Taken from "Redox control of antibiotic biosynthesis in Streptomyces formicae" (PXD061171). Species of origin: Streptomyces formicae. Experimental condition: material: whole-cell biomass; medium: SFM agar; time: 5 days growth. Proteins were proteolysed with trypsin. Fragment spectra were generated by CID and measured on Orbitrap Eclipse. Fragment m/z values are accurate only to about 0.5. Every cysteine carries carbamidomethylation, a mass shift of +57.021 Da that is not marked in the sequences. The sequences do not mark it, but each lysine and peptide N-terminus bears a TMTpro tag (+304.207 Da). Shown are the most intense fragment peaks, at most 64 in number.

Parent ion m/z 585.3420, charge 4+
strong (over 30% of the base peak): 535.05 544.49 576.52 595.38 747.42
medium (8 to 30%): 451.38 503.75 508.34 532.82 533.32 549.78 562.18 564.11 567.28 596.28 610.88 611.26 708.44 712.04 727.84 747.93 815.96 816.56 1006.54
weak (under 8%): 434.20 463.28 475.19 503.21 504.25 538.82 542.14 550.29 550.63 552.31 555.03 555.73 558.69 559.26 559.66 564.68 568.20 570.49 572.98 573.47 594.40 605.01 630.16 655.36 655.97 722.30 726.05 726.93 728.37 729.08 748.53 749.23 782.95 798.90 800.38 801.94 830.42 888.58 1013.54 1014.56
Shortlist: {"VELQNGHQVLAHISGK": 0.99}
Formula: C91[13C]14H174N26[15N]4O29
Precursor mass error: -1.1 ppm
Explained intensity: 44%
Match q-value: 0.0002
Neutral mass: 2337.339 Da
Residues the ladder does not order: V1-E2, L3-Q4, G6-V9
Peak labels:
544.49 → b(12)+++
595.38 → y(3)
747.42 → b(11)++
815.96 → b(12)++
611.26 → b(14)+++
508.34 → y(2)
708.44 → y(4)
451.38 → y(1)
712.04 → b(10)++
533.32 → b(2)
596.28 → y(3) iso1
655.36 → b(9)++
726.05 → y(11)++
782.95 → y(12)++
888.58 → b(5)